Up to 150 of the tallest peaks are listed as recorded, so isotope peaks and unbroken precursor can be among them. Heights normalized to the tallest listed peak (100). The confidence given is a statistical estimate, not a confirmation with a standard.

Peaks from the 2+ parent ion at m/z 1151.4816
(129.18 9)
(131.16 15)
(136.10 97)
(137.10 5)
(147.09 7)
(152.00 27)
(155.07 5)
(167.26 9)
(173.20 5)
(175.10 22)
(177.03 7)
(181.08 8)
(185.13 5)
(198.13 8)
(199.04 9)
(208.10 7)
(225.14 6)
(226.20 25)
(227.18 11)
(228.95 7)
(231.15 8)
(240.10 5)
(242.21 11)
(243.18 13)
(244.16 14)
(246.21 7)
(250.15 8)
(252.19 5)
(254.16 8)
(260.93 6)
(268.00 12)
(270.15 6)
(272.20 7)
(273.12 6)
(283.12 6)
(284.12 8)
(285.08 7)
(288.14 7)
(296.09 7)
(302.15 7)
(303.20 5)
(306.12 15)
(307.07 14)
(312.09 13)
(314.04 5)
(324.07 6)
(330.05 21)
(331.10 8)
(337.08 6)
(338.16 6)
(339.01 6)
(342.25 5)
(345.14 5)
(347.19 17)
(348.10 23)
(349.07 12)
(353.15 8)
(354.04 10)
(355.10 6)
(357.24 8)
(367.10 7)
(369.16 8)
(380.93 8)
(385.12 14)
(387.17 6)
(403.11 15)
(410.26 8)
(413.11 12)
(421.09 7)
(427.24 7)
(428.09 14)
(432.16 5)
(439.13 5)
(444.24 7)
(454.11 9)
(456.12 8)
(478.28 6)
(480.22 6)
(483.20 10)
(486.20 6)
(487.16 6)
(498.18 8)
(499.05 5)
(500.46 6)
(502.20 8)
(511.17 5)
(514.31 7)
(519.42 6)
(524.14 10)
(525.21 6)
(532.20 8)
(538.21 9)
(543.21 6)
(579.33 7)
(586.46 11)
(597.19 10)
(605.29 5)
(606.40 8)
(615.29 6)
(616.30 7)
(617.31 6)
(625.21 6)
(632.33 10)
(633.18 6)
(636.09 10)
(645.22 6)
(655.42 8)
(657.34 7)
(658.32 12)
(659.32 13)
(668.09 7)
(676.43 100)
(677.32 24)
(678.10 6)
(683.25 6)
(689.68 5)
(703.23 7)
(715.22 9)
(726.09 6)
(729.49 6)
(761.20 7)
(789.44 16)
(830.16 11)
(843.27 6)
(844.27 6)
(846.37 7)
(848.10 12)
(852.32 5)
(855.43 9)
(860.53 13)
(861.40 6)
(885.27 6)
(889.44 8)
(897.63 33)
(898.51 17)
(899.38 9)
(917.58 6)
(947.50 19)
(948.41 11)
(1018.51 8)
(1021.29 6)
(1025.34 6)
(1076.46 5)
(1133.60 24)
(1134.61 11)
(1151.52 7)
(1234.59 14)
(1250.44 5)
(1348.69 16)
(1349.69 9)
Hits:
* LQDDADT[+79.9663]DNTGESALPTMTAR - 0.98
Mods: phosphorylation on T7
Monoisotopic mass: 2300.9468 Da
Precursor mass error: +0.8 ppm
Protein match: A-type voltage-gated potassium channel KCND2 (Kcnd2, Q9Z0V2)
Residues: 148-168
Species: Mus musculus
Measured neutral mass: 2300.949 Da
Identified fragments: y1 at 175.10, b2-NH3 at 225.14, b2 at 242.21, y2 at 246.21, y3 at 347.19, b3 at 357.24, a4 at 444.24, b4-H2O at 454.11, y4 at 478.28, b5 at 543.21, y5 at 579.33, b6 at 658.32, y6-NH3 at 659.32, y6 at 676.43, y6 M+1 at 677.32, y7 at 789.44, y8 at 860.53, y8 M+1 at 861.40, y9 at 947.50, y9 M+1 at 948.41, y10 at 1076.46, y11 at 1133.60, y11 M+1 at 1134.61, y12 at 1234.59, y13 at 1348.69, y13 M+1 at 1349.69

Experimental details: The sample was obtained from Mus musculus. MS/MS acquired on Orbitrap Fusion Lumos. Fragments were measured at unit resolution, so match them within 0.5 m/z.